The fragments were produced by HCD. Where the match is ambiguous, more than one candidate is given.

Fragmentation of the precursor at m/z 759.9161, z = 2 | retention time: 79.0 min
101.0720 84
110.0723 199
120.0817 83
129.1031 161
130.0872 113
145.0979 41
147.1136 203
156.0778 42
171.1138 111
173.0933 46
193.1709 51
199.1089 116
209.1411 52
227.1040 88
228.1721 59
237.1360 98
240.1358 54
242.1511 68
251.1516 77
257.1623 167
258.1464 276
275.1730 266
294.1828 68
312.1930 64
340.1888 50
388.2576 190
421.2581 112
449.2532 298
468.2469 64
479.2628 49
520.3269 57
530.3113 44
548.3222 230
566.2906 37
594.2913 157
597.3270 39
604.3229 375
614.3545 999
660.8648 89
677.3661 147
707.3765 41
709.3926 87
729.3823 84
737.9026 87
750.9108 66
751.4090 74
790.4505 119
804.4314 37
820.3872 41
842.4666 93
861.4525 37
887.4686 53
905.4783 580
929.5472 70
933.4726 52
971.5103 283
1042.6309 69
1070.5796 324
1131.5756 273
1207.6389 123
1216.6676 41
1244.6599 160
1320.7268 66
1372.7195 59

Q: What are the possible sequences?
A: TPLHVEIDPEIQK [near certain, 99%]

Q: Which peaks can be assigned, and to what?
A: 101.07 imm(Q) | 110.07 imm(H) | 129.10 y1-H2O | 130.09 y1-NH3 | 147.11 y1 | 171.11 a2 | 199.11 b2 | 209.14 int(HV-CO) | 227.10 int(PE) | 237.14 int(HV) | 242.15 int(IQ) | 251.15 int(LH) | 257.16 y2-H2O | 258.15 y2-NH3 | 275.17 y2 | 294.18 b3-H2O | 312.19 b3 | 340.19 int(PEI) | 388.26 y3 | 421.26 a4 | 449.25 b4 | 468.25 int(PEIQ) | 479.26 int(LHVE) | 520.33 a5 | 530.31 b5-H2O | 548.32 b5 | 566.29 b10++ | 597.33 y5-NH3 | 604.32 y10++ | 614.35 y5 | 660.86 y11++ | 677.37 b6 | 709.39 y12++ | 729.38 y6 | 750.91 precursor-H2O++ | 751.41 precursor-NH3++ | 790.45 b7 | 842.47 y7 | 887.47 b8-H2O | 905.48 b8 | 971.51 y8 | 1070.58 y9 | 1131.58 b10 | 1207.64 y10 | 1216.67 a11 | 1244.66 b11 | 1320.73 y11 | 1372.72 b12